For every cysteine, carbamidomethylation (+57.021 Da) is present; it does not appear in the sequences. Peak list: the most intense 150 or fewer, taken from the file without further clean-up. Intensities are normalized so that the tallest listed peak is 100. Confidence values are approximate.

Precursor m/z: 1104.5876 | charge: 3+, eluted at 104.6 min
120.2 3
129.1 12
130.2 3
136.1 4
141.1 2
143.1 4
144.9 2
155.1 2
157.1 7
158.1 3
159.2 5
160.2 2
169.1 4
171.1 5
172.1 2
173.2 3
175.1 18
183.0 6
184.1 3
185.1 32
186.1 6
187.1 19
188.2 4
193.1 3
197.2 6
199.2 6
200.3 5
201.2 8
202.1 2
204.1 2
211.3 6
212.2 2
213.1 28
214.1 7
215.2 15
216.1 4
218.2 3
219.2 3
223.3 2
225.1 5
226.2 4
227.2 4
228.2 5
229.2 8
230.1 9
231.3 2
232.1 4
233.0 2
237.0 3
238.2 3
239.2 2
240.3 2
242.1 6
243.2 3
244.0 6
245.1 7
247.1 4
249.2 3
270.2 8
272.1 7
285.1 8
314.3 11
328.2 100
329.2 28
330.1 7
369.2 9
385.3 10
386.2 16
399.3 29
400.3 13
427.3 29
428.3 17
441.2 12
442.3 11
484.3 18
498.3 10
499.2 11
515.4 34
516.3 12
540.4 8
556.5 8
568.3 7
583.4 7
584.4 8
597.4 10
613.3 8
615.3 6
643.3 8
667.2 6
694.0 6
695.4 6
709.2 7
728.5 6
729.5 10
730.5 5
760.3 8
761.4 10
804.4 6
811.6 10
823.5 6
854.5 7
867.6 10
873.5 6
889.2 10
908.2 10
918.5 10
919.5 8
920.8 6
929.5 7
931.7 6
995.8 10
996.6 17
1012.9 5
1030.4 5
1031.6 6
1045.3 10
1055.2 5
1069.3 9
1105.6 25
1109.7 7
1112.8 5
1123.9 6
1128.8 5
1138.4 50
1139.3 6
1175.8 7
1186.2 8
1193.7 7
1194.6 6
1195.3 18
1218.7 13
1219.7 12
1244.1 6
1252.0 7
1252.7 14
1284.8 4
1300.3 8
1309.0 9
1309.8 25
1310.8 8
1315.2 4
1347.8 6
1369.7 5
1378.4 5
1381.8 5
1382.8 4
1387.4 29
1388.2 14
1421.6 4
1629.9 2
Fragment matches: immonium Y (136.1) | y1-18 (157.1) | y1 (175.1) | a2 (185.1) | b2 (213.1) | b3 (328.2) | y3-18 (369.2) | a4 (399.3) | b4 (427.3) | y4-17 (498.3) | y4 (515.4) | y4 M+1 (516.3) | b5 (540.4) | b6 (597.4) | y5-17 (613.3) | y6 (729.5) | y6 M+1 (730.5) | y8 (929.5) | y18(2+) or y29(3+) (995.8) | y19(2+) (1045.3) | y11 (1218.7) | y25(2+) (1309.0) | y12 (1381.8) | y12 M+1 (1382.8)
Possible identities:
  VLDVIGVNDIGGAVTIGLSHYSTTAEVDQLVR (99%)
Calculated monoisotopic mass: 3310.7409 Da; Mass error: +0.0 ppm; Share of listed intensity explained: 30%; Backbone bonds with an ion: 13 of 31; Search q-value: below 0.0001; Protein match: Aminotransferase/cysteine desulfurase (MSMEI_6196, I7GAN2); Position in protein: 361-392; Precursor neutral mass: 3310.741 Da

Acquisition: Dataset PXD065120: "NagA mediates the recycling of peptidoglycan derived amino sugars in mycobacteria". Source species: Mycolicibacterium smegmatis. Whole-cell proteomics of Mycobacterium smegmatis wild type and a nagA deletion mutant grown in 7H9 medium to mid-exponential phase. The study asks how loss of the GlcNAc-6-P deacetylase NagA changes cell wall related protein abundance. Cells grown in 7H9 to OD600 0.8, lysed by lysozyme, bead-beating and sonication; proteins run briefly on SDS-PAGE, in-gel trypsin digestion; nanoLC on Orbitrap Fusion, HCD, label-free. Recorded for this sample: material: whole cells; medium: Middlebrook 7H9; time: mid-exponential phase (OD600 0.8); genotype: wild type. The enzyme used for digestion was trypsin. The data come from Orbitrap Fusion. MS2 resolution: low (0.5 m/z tolerance).